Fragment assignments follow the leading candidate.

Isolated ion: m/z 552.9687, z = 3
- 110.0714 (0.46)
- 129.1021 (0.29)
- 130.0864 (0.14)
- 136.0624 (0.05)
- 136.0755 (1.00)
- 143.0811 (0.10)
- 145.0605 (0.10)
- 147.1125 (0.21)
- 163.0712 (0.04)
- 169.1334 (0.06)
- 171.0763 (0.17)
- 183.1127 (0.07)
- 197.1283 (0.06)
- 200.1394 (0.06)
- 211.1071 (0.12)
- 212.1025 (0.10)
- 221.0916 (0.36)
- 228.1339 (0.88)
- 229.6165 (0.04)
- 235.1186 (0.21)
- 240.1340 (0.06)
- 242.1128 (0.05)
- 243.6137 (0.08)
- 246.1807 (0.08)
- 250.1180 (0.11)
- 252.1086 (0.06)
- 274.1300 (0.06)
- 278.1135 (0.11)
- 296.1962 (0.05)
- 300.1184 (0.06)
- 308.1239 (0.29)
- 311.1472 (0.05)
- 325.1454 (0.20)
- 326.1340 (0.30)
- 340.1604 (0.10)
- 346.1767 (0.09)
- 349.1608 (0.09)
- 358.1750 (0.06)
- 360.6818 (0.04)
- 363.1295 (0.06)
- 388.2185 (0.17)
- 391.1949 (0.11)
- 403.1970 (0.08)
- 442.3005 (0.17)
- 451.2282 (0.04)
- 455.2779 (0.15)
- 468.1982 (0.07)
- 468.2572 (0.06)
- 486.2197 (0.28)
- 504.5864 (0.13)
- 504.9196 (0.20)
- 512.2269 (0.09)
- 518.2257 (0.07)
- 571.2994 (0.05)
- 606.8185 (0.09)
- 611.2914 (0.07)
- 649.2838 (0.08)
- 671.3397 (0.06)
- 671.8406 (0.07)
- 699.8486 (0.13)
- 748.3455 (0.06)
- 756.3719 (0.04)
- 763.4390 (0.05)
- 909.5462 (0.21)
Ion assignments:
- y1 +K, 147.1125
- y2 +V, 246.1807
- y4 +PV, 442.3005
- y8, 909.5462
- y8(2+), 455.2779
- b2 +HP, 235.1186
- b4 +GG, 349.1608
- b5 +H, 486.2197
- b5(2+), 243.6137
- b6 +Y, 649.2838
- b6(2+), 325.1454
- b7 +V, 748.3455
- y1-H2O, 129.1021
- y1-NH3, 130.0864
- b3-H2O, 274.1300
- PGG internal, 212.1025
- GGH internal, 252.1086
- PVV internal, 296.1962
- PNQ internal, 340.1604
- PNQK internal, 468.2572
- PGGHY internal, 512.2269
- PGGHYV internal, 611.2914
- immonium H, 110.0714
- immonium Y, 136.0755
Proposed sequence: HPGGHYVPNQKPVVK (secure)
PTMs: none; Elemental formula: C76H117N23O19; Theoretical neutral mass: 1655.8896 Da; Precursor mass error: -3.2 ppm; Share of listed intensity explained: 48%; Bonds covered: 8 of 14; Protein: Serine hydrolase (DASC09_061000, A0AAV5QW65); Observed mass: 1655.884 Da; Stretches of unproven order: H1-P2, P8-K11, P12-V13

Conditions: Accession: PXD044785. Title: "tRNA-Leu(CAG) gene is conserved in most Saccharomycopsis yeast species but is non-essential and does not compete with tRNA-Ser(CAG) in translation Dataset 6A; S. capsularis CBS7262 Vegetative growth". The sample derives from Saccharomycopsis capsularis. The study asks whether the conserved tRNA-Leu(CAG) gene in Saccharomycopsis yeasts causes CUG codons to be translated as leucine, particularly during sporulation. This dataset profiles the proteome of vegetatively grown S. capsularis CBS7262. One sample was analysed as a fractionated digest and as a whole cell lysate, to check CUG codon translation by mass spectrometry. Experimental condition: strain: CBS7262; material: cells; time: vegetative growth, 3 days; medium: YPD agar. Peptides were generated by digestion with trypsin. Instrument used: Q Exactive. Fragmentation used: HCD.